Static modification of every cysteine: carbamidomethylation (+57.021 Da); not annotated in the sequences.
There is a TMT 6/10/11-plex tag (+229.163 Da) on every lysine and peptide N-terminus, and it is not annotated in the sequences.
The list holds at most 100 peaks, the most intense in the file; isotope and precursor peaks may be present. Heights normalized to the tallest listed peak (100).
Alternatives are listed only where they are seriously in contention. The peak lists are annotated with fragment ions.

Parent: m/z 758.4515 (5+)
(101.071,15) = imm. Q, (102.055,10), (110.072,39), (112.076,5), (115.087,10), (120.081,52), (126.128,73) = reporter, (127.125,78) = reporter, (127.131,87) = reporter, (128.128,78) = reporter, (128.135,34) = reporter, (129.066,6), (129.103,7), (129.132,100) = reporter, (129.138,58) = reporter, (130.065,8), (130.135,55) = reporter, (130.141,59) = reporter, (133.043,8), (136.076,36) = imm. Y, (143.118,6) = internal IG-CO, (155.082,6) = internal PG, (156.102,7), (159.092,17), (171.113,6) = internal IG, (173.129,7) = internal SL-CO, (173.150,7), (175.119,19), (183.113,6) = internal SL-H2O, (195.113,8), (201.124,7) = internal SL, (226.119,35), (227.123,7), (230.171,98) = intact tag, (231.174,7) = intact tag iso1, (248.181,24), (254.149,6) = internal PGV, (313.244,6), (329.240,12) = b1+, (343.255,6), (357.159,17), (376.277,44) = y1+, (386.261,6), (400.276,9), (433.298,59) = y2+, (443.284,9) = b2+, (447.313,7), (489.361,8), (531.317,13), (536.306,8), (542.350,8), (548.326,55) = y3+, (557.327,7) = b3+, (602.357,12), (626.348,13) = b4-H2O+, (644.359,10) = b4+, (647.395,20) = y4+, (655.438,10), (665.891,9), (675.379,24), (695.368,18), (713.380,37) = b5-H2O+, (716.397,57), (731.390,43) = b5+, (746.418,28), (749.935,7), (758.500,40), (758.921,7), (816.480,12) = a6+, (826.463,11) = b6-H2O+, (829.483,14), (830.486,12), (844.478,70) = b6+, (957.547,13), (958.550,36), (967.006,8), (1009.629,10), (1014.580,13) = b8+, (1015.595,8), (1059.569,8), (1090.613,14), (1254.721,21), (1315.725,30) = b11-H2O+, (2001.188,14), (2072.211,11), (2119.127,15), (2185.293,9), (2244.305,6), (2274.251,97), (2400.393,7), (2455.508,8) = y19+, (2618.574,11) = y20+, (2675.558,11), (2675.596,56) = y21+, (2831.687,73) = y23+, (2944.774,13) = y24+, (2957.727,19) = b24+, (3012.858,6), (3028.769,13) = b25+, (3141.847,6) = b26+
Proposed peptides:
1. VNNSSLIGVGYTQTLRPGVKLTLSALVDGK [99%]
Modified residues: only the fixed ones; Elemental formula: C161[13C]12H294N41[15N]3O49; Error: +0.8 ppm; Explained intensity: 62%; Bonds covered: 17 of 29; Protein's organism: Homo sapiens; Neutral mass: 3787.221 Da; Residues whose order the peaks leave open: T12-S24

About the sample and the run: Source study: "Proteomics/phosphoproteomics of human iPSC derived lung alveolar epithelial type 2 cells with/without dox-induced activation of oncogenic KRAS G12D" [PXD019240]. The sample is from Homo sapiens. Sample conditions: strain: iPSC line with NKX2-1 GFP and SFTPC tdTomato reporters; material: iPSC-derived alveolar epithelial type 2 cells; genotype: doxycycline-inducible KRAS G12D in AAVS1; extract: whole proteome; tmt mix: doxycycline vs vehicle. The digesting enzyme was trypsin. Instrument | Q Exactive HF-X. Peaks come from MaxQuant's processed lists, in which most multiply charged fragments are given as 1+.